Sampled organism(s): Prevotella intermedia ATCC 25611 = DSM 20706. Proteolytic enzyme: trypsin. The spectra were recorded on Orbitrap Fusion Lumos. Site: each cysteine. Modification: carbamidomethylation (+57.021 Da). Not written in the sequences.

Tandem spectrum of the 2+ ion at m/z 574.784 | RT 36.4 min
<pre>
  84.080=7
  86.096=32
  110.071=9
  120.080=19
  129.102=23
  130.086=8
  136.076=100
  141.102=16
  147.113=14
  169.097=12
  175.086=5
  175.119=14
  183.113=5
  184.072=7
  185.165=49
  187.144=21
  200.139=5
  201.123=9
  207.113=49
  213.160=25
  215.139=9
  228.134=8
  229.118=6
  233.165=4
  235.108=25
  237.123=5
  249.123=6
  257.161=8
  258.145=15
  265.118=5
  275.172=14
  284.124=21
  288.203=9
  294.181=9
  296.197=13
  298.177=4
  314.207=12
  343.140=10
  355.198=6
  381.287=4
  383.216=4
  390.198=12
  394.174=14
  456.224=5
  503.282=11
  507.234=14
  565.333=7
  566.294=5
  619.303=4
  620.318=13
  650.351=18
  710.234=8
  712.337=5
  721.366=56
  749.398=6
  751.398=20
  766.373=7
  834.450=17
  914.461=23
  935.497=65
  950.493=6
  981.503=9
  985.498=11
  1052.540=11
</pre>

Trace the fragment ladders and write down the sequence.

The neutral mass is 1147.553 Da for the 2+ precursor at m/z 574.784.

Here is the y series, read from the C-terminus and starting from water plus a proton (19.018):
y1 147.113: +128.095 = K
y2 275.172: +128.059 = Q
y3 390.198: +115.026 = D
y4 503.282: +113.084 = L/I
y5 650.351: +147.069 = F
y6 751.398: +101.047 = T
y7 914.461: +163.063 = Y
y8 985.498: +71.037 = A
Last y ion to MH+: 163.06 = Y

The peptide assignment is YAYTFLDQK, for which the calculated mass is 1147.555 Da. The masses do not tell L from I, so that choice is not read from the ladders.

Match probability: 99%
Labelled peaks:
- 147.113: y1
- 275.172: y2
- 390.198: y3
- 503.282: y4
- 650.351: y5
- 751.398: y6
- 914.461: y7
- 985.498: y8
- 235.108: b2
- 129.102: y1-H2O
- 130.086: y1-NH3
- 257.161: y2-H2O
- 258.145: y2-NH3
- 207.113: a2
- 84.080: K-NH3 immonium
- 86.096: L/I immonium
- 120.080: F immonium
- 136.076: Y immonium